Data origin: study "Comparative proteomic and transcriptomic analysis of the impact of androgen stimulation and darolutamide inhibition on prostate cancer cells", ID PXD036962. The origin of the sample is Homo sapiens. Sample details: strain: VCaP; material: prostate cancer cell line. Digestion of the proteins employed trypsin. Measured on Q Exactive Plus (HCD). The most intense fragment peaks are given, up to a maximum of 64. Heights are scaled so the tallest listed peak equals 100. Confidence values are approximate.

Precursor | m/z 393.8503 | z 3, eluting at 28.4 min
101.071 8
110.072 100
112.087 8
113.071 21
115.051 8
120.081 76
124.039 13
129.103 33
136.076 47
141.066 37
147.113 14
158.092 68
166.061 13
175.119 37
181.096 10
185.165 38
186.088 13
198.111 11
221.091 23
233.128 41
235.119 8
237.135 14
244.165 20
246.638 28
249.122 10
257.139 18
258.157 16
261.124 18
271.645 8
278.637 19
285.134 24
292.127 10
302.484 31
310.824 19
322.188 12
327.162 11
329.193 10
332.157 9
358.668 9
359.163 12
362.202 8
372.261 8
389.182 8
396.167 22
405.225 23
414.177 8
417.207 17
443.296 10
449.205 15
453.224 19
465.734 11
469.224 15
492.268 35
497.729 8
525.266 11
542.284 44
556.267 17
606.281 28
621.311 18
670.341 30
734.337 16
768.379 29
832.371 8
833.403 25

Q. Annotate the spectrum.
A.
imm. Q 101.071
imm. H 110.072
imm. R-NH3 112.087
imm. F 120.081
imm. Y 136.076
a2 158.092
y1 175.119
b2 186.088
y2 322.188
y7+++ 332.157
y5-NH3++ 359.163
int. PYQ 389.182
y3-CH4SO 405.225
y6-CH4SO++ 417.207
y6++ 449.205
y7-CH4SO++ 465.734
y3 469.224
y7++ 497.729
y4-CH4SO 542.284
y4 606.281
y5-CH4SO 670.341
y5 734.337
y6-CH4SO 833.403

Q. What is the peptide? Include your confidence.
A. NAPYQHM(+15.99)FR
Posterior probability: 99%